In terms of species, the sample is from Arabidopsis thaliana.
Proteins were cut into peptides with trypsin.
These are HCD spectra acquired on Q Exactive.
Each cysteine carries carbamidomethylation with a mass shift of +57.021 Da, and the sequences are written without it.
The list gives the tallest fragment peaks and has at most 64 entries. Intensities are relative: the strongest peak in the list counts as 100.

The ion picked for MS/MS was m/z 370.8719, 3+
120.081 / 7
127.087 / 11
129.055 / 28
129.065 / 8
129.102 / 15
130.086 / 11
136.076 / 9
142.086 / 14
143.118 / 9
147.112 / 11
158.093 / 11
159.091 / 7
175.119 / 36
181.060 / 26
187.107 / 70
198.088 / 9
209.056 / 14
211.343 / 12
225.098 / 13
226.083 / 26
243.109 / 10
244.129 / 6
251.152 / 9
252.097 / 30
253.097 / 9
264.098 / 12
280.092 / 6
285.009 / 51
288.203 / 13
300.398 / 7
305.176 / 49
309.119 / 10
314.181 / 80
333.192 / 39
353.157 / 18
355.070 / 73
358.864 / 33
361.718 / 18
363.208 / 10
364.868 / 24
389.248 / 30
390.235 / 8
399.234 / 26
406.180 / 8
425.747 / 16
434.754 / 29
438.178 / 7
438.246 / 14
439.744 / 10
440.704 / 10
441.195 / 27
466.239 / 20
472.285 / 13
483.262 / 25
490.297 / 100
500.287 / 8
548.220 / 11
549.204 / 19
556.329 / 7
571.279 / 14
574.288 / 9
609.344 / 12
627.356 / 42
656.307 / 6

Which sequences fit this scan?
QNAGIHTTIR
Confidence: 99%

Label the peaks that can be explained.
int AG 129.065; y1-NH3 158.093; y1 175.119; b2-H2O 225.098; b2-NH3 226.083; b2 243.109; int IH 251.152; y2 288.203; y5-H2O++ 305.176; y5++ 314.181; b4-H2O 353.157; y6-H2O++ 361.718; p-H2O+++ 364.868; y3 389.248; y7++ 399.234; y8-H2O++ 425.747; y8++ 434.754; b5-H2O 466.239; y4-H2O 472.285; y9-NH3++ 483.262; y4 490.297; y5-H2O 609.344; y5 627.356

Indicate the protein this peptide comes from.
Large ribosomal subunit protein bL19cz (At4g17560, Q8W463), residues 165 to 174; it is shared, with other genes numbering 4.

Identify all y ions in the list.
y1, y2, y3, y4, y5, y7 and y8.